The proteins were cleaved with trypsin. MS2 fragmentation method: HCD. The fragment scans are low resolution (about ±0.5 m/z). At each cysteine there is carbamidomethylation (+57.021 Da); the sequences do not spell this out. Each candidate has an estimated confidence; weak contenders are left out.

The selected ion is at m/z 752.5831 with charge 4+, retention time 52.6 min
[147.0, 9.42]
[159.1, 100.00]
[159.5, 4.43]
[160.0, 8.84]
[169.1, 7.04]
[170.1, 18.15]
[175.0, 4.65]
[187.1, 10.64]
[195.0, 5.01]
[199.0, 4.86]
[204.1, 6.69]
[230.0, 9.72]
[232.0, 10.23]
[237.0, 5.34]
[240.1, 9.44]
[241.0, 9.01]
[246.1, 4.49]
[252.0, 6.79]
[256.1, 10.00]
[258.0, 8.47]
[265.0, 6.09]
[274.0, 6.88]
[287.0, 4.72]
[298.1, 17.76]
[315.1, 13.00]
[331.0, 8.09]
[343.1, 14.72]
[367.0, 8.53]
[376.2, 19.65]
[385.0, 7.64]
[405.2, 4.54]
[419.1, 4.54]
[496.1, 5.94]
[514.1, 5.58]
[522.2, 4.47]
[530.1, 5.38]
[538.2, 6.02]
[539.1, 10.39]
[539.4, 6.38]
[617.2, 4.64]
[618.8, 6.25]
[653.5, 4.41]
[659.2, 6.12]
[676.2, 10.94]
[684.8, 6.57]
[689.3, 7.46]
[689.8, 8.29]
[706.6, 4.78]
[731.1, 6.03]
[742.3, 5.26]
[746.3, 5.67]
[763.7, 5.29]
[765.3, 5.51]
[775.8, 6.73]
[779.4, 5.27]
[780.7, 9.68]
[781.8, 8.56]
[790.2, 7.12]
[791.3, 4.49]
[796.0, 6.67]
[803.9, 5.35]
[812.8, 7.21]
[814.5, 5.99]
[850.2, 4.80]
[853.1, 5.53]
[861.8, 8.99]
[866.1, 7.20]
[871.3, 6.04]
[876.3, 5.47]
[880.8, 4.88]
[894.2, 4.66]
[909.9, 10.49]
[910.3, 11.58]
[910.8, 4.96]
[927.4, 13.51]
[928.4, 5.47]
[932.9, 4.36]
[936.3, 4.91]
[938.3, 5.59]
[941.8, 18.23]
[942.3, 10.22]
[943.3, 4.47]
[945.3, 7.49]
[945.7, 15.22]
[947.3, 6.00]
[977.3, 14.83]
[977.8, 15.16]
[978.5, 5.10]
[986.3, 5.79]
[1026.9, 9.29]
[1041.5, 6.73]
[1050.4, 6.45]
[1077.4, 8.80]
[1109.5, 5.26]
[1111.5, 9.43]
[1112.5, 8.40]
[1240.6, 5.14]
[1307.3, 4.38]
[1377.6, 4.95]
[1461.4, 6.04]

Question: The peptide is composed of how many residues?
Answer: Peptide length = 25 residues.

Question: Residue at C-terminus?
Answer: The residue is lysine (K).

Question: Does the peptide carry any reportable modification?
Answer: Yes, the peptide bears oxidation on M14.

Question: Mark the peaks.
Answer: y1+ +K = 147.0 | y3+ +TQ = 376.2 | y4+ +Y = 539.1 | y5+ +H = 676.2 | y7+ +HN = 927.4 | y9+ +AL = 1111.5 | y10+ +E = 1240.6 | y11+ +H = 1377.6 | y11++ = 689.8 | y14++ +VVM[Oxidation] = 861.8 | y15++ +C = 941.8 | y16++ +A = 977.8 | b2+ +SS = 175.0 | b13++ = 742.3 | y2-NH3+ = 258.0 | y4-NH3+ = 522.2 | y5-NH3+ = 659.2 | y7-NH3+ = 910.3 | b3-H2O+ = 343.1 | immonium W = 159.1 | y7+ isotope = 928.4 | y9+ isotope = 1112.5

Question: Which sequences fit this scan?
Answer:
* SSWQEGDTYACVVM[Oxidation]HEALHNHYTQK - 0.99